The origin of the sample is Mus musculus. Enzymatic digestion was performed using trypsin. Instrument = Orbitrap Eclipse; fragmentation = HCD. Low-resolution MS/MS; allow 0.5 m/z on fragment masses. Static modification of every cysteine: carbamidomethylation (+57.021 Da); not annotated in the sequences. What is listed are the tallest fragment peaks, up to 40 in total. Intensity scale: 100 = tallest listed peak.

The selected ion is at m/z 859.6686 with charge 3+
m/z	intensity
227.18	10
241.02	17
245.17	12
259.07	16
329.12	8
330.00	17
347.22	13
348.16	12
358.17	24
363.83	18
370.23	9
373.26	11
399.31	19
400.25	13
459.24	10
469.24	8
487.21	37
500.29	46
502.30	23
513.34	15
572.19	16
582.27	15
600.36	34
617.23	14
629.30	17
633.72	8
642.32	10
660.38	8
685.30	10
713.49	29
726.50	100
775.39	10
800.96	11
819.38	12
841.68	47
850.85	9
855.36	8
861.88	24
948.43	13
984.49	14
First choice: ACAEEEEEEEEEEEEPEPERV (90%)
Precursor error: -1.1 ppm; Explained intensity: 34%; Bonds covered: 7 of 20; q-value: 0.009
Peak assignments: 500.29 = y4, 629.30 = y5, 726.50 = y6, 363.83 = y6++, 855.36 = y7, 984.49 = y8, 819.38 = b7, 948.43 = b8, 861.88 = b14++